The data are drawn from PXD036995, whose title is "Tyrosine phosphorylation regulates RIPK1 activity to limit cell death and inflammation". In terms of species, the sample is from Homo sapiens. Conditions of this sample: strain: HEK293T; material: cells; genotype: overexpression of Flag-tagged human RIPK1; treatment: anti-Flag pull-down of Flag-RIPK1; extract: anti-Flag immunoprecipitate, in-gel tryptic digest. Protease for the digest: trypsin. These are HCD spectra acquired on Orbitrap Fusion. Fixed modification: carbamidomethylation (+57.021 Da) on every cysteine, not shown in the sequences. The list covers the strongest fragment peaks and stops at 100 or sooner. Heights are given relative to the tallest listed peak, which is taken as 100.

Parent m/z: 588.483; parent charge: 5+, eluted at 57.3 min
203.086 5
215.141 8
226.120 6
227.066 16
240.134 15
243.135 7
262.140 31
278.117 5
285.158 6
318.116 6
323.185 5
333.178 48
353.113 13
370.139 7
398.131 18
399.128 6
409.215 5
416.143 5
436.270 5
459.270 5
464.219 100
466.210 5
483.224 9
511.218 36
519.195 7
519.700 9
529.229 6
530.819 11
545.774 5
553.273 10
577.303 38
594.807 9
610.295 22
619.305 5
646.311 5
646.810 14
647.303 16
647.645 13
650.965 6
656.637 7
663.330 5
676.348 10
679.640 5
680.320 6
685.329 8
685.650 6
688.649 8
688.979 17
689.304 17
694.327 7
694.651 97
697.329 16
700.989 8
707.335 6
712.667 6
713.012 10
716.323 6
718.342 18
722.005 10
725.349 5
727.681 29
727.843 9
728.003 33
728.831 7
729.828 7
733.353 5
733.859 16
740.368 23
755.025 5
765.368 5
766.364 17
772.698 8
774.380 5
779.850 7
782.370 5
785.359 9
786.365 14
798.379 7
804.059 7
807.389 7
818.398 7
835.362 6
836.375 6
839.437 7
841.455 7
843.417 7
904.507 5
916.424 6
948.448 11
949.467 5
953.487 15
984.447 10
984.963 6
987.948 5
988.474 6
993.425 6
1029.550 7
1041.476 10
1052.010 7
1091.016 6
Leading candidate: EDGNILGHKLEYN(+0.98)YNSHNVYIMADK [90%] or EDGNILGHKLEYNYN(+0.98)SHNVYIMADK [5%]
The doubt is over which residue is modified.
Modified residues: deamidation on N13
Chemical formula: C129H192N34O43S
Monoisotopic mass: 2937.3603 Da
Source protein: Green fluorescent protein (GFP, P42212)
Organism: Aequorea victoria
Observed mass: 2937.379 Da
Marked peaks (top candidate): y2 262.140 | y3 333.178 | y4 464.219 | y5 577.303 | y6 740.368 | y7 839.437 | y8 953.487 | y9^2 545.774 | y11^2 646.311 | y12^2 727.843 | y13^2 785.359 | y16^2 987.948 | y17^2 1052.010 | y19^3 766.364 | y20^3 804.059 | b4 416.143 | b5 529.229 | b2-18 227.066 | b4-18 398.131 | b5-18 511.218 | b11-18^2 594.807 | b13-18^2 733.859 | b16-17^2 916.424 | b17-18^2 984.447 | b18-18^2 1041.476 | b19-18^2 1091.016 | int. MA 203.086 | int. LE-28 215.141 | int. LE 243.135 | int. YN 278.117 | int. GNI 285.158 | int. MAD 318.116 | int. GHK 323.185 | int. LGHK 436.270